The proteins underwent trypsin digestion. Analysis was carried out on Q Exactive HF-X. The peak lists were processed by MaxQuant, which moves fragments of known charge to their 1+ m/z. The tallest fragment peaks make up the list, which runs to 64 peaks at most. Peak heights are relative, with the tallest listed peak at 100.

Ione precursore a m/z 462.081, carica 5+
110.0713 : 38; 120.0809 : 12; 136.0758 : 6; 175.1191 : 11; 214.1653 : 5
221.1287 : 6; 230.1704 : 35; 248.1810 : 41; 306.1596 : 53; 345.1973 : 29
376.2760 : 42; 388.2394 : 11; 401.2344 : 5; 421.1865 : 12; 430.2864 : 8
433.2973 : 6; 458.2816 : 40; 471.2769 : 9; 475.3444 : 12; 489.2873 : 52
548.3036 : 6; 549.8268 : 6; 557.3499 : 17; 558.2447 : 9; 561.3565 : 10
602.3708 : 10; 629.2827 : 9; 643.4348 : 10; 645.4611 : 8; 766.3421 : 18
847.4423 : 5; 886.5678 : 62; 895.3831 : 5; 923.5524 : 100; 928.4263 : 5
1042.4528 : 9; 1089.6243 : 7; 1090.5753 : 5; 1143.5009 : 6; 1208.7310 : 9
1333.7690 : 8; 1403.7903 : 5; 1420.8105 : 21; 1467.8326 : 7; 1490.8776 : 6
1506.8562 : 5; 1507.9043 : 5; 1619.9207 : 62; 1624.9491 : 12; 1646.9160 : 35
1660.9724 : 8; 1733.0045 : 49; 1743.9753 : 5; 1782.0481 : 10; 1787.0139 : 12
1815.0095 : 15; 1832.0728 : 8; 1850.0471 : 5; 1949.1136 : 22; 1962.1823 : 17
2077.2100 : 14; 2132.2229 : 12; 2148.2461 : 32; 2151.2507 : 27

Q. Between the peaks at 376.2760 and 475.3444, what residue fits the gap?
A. Gap of 99.0684 observed, consistent with residue mass 99.0684 for valine (V).

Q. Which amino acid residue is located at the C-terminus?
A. K = lysine.

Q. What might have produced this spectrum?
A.
1. [TMT6plex]-DLVIERPRPDSRPAVK[TMT6plex]: 0.99

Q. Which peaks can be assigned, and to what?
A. 230.1704 -> whole tag | 345.1973 -> b1 | 376.2760 -> y1 | 430.2864 -> a2 | 458.2816 -> b2 | 475.3444 -> y2 | 549.8268 -> y8++ | 557.3499 -> b3 | 643.4348 -> y4 | 886.5678 -> y6 | 1208.7310 -> b8 | 1403.7903 -> b10-NH3 | 1420.8105 -> b10 | 1490.8776 -> y11-NH3 | 1507.9043 -> y11 | 1619.9207 -> y12-NH3 | 1646.9160 -> b12-NH3 | 1733.0045 -> y13-NH3 | 1743.9753 -> b13-NH3 | 1815.0095 -> b14-NH3 | 1832.0728 -> y14-NH3 | 1962.1823 -> y15

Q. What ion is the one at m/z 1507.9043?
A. Identity of m/z 1507.9043: y11 - the last 11 residues (RPRPDSRPAVK), charge 1+.